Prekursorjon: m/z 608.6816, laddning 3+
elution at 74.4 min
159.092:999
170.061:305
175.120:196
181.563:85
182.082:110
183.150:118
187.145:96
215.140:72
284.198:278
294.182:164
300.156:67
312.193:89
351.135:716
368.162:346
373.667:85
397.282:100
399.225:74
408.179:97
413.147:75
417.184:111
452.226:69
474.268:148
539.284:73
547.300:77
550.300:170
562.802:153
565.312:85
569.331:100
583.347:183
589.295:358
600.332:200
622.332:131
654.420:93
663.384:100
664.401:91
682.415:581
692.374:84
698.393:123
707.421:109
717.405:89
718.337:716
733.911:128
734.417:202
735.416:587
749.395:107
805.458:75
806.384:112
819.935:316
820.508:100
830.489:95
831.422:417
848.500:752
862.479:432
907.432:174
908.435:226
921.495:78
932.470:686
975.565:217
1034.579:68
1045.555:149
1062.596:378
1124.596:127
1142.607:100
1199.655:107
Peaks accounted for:
175.120  y1
284.198  b2
294.182  internal PLT-H2O
300.156  internal LGE
312.193  internal PLT
397.282  b3
399.225  internal LGEV
474.268  y3
562.802  y9-H2O(2+)
583.347  b5
589.295  y4
654.420  a6
664.401  b6-H2O
682.415  b6
718.337  y5
831.422  y6
932.470  y7
1045.555  y8
1124.596  y9-H2O
1142.607  y9
Candidate peptides:
1) LK(ac)LGEVPLTLEDK(ac)ER [85%]
2) something unlisted [15%]
Modified residues: acetylation on K2 and acetylation on K13; Error: +10.4 ppm; Bonds covered: 11 of 14; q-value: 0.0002; Source protein: CTP synthase 2 (URA8, P38627); Location: 268-282; Organism: Saccharomyces cerevisiae; Measured neutral mass: 1823.023 Da; Order not shown by the fragments: L1-K2, G4-E5, K13-E14

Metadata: The sample comes from Saccharomyces cerevisiae. Experimental condition: material: cells; medium: medium lacking leucine and uracil. Peptides were generated by digestion with trypsin. Measured on Orbitrap Eclipse (HCD).